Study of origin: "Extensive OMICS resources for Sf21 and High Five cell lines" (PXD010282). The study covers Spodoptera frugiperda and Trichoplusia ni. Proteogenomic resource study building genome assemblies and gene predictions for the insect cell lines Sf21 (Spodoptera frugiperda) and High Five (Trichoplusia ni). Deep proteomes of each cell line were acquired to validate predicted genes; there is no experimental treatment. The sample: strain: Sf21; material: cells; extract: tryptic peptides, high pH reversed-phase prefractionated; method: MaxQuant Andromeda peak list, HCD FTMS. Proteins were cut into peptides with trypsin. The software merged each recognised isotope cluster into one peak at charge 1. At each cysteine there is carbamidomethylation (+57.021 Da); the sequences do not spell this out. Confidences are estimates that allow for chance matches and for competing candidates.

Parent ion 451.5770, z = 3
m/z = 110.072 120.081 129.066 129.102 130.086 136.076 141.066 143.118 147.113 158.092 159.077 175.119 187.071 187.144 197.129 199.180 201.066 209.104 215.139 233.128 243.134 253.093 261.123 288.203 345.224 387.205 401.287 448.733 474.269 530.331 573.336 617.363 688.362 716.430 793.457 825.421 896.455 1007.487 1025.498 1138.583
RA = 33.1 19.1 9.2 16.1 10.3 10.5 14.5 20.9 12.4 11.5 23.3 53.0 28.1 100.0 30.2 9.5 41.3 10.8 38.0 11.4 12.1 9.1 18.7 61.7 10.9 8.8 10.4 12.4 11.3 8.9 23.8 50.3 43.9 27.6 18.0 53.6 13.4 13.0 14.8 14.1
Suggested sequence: TLIEAHDVELGR (99%)
Modifications: none; Chemical formula: C58H97N17O20; Precursor error: -0.3 ppm; Matched intensity: 54%; Backbone bonds with an ion: 9 of 11; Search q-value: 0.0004; Observed mass: 1351.709 Da; Order not fixed by the main ion series: T1-L2, L10-G11
Peak identities:
Imm-H	110.072
y1-NH3	158.092
y1	175.119
a2	187.144
b2-H2O	197.129
int(AH)	209.104
b2	215.139
int(IE)	243.134
int(HD)	253.093
y3	345.224
y8(2+)	448.733
y4	474.269
y5	573.336
y6	688.362
y7	825.421
y8	896.455
y9-H2O	1007.487
y9	1025.498
y10	1138.583